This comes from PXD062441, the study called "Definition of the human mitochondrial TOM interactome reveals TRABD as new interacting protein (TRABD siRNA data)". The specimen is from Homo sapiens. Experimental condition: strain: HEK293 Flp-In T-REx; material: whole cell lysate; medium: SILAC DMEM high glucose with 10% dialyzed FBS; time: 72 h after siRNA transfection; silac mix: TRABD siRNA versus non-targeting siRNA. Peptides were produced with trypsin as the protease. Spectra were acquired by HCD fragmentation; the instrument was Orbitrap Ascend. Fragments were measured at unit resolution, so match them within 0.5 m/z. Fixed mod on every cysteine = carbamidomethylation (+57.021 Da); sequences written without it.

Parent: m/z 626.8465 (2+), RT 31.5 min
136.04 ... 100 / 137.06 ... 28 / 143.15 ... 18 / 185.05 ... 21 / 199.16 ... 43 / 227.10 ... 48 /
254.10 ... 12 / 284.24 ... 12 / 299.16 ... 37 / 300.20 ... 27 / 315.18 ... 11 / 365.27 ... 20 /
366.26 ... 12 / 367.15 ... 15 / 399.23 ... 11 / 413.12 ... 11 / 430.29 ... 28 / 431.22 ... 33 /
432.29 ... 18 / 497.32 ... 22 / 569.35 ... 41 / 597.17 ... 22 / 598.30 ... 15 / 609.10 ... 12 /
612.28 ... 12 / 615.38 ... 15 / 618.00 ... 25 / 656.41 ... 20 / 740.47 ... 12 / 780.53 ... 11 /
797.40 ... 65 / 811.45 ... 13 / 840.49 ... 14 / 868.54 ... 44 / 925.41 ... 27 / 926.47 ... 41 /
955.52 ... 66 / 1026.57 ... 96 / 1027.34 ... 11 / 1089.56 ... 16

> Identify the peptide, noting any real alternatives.
* LLASAGQDNVVR[Label:13C(6)15N(4)] | 99%

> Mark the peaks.
* 185.05 = y1
* 199.16 = a2
* 227.10 = b2
* 284.24 = y2
* 365.27 = y3-H2O
* 367.15 = b4-H2O
* 399.23 = y7++
* 497.32 = y4
* 612.28 = y5
* 618.00 = p-H2O++
* 740.47 = y6
* 797.40 = y7
* 868.54 = y8
* 955.52 = y9
* 1026.57 = y10

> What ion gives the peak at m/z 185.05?
The signal at m/z 185.05 is annotated y1: the last residue (R), charge 1+.

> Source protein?
WD repeat-containing protein 44 (WDR44, Q5JSH3), residues 525 to 536.